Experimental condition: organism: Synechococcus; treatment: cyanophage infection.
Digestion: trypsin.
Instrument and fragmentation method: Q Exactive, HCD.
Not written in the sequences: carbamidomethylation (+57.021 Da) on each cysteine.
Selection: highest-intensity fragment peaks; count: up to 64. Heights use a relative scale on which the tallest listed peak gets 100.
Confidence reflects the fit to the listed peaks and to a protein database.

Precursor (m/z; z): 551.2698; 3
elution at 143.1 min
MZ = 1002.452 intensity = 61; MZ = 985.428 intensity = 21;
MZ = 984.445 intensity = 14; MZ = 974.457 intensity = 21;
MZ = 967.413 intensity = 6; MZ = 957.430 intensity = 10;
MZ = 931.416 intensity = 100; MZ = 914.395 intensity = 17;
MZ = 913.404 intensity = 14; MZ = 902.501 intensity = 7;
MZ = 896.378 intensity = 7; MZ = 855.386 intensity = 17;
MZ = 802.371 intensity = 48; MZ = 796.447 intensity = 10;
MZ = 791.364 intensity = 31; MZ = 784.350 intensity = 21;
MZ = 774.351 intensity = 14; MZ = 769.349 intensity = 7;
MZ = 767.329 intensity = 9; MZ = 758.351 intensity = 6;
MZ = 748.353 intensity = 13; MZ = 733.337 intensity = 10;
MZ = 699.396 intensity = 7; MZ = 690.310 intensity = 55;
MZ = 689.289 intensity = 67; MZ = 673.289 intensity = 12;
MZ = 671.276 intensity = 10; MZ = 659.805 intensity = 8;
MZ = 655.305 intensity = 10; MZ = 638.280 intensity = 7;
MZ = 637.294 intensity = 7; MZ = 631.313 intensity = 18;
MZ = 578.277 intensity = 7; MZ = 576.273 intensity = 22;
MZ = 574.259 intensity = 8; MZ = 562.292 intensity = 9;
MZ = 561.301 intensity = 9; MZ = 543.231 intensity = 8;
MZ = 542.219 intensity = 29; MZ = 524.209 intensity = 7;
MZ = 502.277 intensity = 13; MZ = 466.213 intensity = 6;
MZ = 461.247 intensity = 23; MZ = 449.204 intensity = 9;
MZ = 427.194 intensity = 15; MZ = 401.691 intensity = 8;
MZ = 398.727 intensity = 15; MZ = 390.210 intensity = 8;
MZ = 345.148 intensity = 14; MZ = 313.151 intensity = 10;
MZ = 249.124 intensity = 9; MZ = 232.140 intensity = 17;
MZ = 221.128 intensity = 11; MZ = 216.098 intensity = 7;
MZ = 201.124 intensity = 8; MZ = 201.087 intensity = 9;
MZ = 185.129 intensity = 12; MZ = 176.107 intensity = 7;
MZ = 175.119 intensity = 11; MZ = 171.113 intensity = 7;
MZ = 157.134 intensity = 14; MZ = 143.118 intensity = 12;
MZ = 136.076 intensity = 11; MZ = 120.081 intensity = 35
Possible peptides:
#1 FTEALADITNDANTR, probability 99%
Chemical formula: C69H110N20O27
Matched intensity: 29%
Cleavages seen: 10 of 14
Labelled peaks:
m/z 175.119: y1 +R
m/z 390.210: y3 +NT
m/z 461.247: y4 +A
m/z 576.273: y5 +D
m/z 690.310: y6 +N
m/z 791.364: y7 +T
m/z 249.124: b2 +FT
m/z 449.204: b4 +EA
m/z 562.292: b5 +L
m/z 748.353: b7 +AD
m/z 673.289: y6-NH3
m/z 1002.452: y9-NH3
m/z 221.128: a2
m/z 120.081: immonium F